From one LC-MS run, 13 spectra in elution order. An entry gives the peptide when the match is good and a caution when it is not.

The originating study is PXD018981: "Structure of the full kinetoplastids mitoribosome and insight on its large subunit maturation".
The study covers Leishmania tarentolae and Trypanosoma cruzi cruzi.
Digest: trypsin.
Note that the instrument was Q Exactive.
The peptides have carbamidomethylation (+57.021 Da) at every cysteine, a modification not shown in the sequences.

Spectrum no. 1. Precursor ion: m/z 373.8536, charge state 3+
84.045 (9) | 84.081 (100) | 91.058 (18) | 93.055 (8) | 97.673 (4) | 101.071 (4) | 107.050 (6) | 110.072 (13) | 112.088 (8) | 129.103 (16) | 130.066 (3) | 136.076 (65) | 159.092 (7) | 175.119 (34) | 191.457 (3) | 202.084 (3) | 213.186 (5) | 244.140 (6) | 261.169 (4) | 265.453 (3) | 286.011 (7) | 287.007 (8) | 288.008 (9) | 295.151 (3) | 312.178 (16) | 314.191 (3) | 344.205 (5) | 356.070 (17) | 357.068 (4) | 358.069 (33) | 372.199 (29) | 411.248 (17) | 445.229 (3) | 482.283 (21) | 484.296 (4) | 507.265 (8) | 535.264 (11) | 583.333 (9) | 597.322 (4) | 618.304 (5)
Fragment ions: none made
Likeliest peptide: unknown

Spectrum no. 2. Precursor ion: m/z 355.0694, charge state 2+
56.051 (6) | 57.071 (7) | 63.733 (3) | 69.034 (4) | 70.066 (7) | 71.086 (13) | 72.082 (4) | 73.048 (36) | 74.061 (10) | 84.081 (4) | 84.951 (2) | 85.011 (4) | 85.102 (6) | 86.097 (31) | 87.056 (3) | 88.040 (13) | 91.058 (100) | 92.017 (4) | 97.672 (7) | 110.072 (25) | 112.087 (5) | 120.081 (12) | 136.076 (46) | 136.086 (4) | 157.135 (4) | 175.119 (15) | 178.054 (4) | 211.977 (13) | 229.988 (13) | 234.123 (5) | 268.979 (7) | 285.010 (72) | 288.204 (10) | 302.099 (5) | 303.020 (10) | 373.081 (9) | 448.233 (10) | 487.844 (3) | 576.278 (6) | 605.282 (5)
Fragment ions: none made
Likeliest peptide: no confident match

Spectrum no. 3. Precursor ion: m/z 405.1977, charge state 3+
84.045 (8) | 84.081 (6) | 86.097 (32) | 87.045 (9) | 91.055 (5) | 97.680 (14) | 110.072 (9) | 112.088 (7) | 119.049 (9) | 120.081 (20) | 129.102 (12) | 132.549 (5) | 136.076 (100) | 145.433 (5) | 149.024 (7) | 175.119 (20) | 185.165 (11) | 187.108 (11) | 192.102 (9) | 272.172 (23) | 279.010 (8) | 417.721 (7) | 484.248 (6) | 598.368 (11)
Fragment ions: none made
Likeliest peptide: no peptide assigned

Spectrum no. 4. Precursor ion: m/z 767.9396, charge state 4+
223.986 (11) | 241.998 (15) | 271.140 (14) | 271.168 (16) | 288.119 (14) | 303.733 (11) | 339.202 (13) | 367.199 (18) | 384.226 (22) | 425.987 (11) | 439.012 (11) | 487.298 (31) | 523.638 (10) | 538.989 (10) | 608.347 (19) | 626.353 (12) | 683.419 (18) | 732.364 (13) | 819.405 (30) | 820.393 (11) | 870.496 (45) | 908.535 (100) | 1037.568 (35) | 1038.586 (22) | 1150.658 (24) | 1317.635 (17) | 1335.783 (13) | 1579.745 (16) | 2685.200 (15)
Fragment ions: none made
Likeliest peptide: no confident match

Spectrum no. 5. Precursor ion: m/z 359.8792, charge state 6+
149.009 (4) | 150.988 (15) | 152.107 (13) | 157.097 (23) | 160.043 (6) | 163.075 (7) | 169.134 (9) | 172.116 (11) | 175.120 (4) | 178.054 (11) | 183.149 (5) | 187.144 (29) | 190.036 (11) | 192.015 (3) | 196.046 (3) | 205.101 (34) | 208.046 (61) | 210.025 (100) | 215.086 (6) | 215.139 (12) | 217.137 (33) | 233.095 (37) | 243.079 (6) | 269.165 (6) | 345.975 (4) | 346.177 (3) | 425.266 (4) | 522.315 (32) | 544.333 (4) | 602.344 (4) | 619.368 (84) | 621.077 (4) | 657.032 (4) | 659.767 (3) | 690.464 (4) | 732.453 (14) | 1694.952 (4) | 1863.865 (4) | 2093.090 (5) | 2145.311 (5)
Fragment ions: none made
Likeliest peptide: not identified

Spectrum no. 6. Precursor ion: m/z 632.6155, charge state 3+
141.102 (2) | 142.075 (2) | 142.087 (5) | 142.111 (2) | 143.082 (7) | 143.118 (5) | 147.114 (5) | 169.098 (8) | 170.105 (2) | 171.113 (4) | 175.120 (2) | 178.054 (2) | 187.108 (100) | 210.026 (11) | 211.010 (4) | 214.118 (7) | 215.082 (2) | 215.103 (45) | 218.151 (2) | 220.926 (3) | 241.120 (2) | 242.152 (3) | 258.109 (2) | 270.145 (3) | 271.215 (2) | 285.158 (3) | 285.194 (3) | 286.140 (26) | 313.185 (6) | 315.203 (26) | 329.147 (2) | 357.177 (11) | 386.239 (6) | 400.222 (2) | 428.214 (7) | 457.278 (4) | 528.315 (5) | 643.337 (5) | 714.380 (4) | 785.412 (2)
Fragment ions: none made
Likeliest peptide: no confident match

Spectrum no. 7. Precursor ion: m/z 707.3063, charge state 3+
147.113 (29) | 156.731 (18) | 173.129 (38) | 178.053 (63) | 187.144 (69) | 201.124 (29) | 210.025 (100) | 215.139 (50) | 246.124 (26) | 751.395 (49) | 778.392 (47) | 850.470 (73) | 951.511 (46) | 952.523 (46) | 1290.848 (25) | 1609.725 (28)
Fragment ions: none made
Likeliest peptide: no confident match

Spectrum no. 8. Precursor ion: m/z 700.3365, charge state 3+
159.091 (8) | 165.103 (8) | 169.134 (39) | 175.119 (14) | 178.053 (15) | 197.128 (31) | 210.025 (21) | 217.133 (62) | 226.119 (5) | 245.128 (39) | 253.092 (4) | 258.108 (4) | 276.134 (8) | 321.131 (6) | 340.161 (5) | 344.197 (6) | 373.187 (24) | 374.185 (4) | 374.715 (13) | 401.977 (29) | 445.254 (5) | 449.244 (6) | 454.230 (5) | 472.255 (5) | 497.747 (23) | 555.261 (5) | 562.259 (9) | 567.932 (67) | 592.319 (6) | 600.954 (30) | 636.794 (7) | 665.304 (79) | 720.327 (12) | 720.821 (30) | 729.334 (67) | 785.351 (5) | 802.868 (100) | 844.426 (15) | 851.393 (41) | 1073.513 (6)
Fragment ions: none made
Likeliest peptide: no reliable match

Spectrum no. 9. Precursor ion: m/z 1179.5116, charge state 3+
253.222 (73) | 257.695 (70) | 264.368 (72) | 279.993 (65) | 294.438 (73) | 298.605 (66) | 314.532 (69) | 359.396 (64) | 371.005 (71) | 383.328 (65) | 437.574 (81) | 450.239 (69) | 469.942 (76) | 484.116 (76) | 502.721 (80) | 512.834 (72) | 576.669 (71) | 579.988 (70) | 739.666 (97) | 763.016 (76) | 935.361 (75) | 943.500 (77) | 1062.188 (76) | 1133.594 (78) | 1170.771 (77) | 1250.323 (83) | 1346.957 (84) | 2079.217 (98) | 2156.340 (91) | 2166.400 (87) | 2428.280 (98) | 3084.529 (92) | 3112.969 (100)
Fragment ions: none made
Likeliest peptide: not identified

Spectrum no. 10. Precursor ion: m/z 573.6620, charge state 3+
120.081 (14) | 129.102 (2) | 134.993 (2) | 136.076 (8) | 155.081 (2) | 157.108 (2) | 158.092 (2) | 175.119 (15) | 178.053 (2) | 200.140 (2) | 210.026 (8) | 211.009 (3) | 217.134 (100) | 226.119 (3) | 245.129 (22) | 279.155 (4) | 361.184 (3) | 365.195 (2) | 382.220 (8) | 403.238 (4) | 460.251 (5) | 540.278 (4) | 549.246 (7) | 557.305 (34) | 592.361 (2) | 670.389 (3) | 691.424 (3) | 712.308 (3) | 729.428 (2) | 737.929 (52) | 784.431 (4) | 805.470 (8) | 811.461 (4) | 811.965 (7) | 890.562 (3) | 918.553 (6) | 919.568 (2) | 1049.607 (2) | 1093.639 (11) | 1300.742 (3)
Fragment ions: [(120.081, "immonium F"), (155.081, "internal PG"), (157.108, "y1-H2O+"), (158.092, "y1-NH3+"), (175.119, "y1+"), (217.134, "a2+"), (226.119, "internal PQ"), (245.129, "b2+"), (279.155, "y5++"), (382.220, "internal PQR"), (460.251, "y4+"), (540.278, "y5-NH3+"), (557.305, "y5+"), (592.361, "internal PQRPL"), (670.389, "y6+"), (691.424, "internal PQRPLV"), (737.929, "y13++"), (784.431, "y7+"), (811.461, "y14++"), (811.965, "y14++ 13C"), (1093.639, "y10+")]
Likeliest peptide: PFPQRPLVNLPGVER (high, 90%)
Theoretical neutral mass: 1717.9628 Da
Order not fixed by the main ion series: P3-R5, P6-V8, G12-E14

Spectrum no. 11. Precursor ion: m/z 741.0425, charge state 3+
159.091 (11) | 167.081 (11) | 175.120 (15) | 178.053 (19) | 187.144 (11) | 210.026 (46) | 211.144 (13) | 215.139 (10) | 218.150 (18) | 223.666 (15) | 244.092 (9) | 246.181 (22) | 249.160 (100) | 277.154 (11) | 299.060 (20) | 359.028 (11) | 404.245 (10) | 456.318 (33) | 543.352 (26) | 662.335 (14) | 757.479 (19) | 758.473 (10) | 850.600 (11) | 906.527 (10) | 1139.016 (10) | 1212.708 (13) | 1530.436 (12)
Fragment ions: none made
Likeliest peptide: unidentified

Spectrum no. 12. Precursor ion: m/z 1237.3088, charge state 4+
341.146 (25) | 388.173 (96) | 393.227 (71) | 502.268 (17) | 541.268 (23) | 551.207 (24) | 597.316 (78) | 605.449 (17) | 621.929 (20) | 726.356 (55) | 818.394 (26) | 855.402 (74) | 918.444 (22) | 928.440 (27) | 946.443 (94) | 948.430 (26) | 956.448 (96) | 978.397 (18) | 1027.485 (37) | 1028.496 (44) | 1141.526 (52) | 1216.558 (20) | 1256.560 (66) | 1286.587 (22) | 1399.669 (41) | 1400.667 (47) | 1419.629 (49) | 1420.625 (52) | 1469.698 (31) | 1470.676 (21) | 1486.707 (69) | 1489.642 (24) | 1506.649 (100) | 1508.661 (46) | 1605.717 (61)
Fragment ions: none made
Likeliest peptide: not identified

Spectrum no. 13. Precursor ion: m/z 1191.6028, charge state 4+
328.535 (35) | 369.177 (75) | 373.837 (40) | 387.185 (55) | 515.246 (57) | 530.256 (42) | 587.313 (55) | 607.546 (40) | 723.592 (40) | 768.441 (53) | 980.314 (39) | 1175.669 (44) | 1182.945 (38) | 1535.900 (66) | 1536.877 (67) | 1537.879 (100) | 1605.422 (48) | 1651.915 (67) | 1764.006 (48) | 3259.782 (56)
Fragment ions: none made
Likeliest peptide: none found